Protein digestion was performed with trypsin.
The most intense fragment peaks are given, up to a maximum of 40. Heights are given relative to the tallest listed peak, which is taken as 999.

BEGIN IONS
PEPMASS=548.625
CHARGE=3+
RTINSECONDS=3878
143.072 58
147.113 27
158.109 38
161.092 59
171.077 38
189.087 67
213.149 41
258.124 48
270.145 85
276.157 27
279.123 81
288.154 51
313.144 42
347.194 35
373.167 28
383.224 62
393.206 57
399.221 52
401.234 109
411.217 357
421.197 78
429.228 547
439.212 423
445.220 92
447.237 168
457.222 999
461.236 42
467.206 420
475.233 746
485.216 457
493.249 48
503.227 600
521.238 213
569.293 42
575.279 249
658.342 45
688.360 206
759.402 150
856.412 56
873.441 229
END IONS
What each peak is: y1 +K 147.113; y2 +E 276.157; y3 +A 347.194; y4 +N 461.236; y5 +N 575.279; y6 +I 688.360; y7 +A 759.402; y8 +N 873.441; b2 +TS 189.087; b3 +V 288.154; b4 +L 401.234; b7 +ADA 658.342; y8-NH3 856.412; b2-H2O 171.077; b3-H2O 270.145; b4-H2O 383.224; b6-H2O 569.293; a2 161.092; VLAD internal 399.221
Leading candidate: TSVLADALNAINNAEK
P(correct): 0.99
Modified residues: none
Chemical formula: C69H118N20O26
Monoisotopic mass: 1642.8526 Da
Intensity explained: 23%
Bonds covered: 12 of 15
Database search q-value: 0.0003
Neutral mass: 1642.853 Da
Residues the ladder does not order: T1-S2, A5-A7